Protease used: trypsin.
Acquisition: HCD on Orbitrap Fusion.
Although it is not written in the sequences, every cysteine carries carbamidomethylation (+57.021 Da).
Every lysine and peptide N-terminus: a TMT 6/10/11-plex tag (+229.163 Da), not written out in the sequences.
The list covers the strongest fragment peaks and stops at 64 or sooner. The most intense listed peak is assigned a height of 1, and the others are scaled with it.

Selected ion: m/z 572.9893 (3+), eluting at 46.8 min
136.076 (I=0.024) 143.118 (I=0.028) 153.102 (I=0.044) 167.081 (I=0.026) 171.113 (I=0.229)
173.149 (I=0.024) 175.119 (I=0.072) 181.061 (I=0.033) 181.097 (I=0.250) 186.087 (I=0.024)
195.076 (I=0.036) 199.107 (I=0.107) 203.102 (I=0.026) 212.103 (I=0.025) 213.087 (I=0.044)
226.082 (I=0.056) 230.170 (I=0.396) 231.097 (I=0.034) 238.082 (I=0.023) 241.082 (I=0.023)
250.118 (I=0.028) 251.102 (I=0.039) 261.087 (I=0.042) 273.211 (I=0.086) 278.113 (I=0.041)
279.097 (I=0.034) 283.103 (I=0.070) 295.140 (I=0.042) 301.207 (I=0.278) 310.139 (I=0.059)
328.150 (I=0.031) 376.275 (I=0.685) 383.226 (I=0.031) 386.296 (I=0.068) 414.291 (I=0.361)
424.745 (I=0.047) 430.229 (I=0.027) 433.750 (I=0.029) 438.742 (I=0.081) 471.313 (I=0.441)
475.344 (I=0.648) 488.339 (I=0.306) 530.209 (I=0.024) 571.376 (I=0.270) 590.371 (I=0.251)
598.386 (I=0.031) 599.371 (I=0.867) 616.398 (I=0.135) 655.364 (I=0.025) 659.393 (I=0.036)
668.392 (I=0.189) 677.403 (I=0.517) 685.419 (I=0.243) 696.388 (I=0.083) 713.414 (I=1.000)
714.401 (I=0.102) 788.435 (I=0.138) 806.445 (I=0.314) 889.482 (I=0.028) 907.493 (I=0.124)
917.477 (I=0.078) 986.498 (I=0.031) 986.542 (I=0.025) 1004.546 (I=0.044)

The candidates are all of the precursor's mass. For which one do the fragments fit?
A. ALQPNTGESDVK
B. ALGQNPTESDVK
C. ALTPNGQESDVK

B, which is ALGQNPTESDVK.

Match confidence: confident, 99%
Fragment ions:
int LG-28 143.118
int LG 171.113
int PT-18 181.097
int GQ 186.087
int PT 199.107
int TE-28 203.102
int NP 212.103
int TE-18 213.087
intact tag 230.170
int TE 231.097
a1 273.211
b1 301.207
int PTE-18 310.139
int PTE 328.150
y1 376.275
a2 386.296
b2 414.291
b3 471.313
y2 475.344
int PTESD 530.209
a4 571.376
y3 590.371
b4 599.371
y4-18 659.393
y4 677.403
a5 685.419
b5-17 696.388
b5 713.414
y5-18 788.435
y5 806.445
y6-18 889.482
y6 907.493
y7-18 986.542
y7 1004.546